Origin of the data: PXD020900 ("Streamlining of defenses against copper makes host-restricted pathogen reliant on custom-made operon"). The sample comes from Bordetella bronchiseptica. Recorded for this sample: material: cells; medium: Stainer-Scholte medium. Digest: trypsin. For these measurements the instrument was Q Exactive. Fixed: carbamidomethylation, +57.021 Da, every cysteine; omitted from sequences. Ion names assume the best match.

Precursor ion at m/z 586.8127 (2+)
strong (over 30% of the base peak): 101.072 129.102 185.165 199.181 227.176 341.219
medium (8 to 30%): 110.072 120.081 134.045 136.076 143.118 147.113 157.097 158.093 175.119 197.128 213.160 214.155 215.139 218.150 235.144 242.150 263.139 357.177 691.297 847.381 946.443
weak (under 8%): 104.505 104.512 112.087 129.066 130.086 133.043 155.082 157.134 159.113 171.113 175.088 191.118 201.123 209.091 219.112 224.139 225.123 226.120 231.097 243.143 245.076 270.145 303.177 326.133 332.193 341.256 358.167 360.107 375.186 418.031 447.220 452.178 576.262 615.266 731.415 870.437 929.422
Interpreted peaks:
| m/z | ion |
|---|---|
| 218.15 | y2 +KA |
| 332.19 | y3 +N |
| 447.22 | y4 +D |
| 576.26 | y5 +E |
| 847.38 | y8 +GVD |
| 946.44 | y9 +V |
| 227.18 | b2 +II |
| 201.12 | y2-NH3 |
| 929.42 | y9-NH3 |
| 199.18 | a2 |
Leading candidate: IIVGVDEDNKA, probability 0.99
Modifications: none | Theoretical neutral mass: 1171.6085 Da | Precursor mass error: +2.0 ppm | Explained intensity: 26% | Protein: Ubiquinol-cytochrome c reductase iron-sulfur subunit (petA, A0ABR4RLA9) | Residues: 203-213 | Precursor neutral mass: 1171.611 Da